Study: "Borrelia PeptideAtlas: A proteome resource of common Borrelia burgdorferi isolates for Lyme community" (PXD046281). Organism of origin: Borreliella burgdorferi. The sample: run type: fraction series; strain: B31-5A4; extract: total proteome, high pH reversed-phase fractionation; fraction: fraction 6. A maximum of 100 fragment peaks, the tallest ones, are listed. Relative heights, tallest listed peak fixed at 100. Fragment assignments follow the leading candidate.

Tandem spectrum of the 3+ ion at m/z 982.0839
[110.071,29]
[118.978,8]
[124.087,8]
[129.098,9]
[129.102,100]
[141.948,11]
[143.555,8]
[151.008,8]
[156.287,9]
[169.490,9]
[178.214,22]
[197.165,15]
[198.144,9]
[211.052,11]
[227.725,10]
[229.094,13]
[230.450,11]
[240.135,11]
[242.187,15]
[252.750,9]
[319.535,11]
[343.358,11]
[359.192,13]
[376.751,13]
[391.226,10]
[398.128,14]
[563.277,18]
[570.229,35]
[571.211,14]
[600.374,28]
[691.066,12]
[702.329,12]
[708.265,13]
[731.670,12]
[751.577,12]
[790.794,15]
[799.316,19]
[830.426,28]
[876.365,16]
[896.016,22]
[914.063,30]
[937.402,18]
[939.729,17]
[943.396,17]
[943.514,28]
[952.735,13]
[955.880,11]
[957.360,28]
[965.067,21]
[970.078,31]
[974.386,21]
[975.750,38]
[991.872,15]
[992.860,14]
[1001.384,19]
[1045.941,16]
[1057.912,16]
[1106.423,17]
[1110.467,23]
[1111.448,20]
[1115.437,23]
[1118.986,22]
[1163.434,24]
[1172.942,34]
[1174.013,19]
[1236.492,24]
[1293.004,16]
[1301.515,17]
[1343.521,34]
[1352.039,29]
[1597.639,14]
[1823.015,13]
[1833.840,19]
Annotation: -
First choice: none found
Measured neutral mass: 2943.230 Da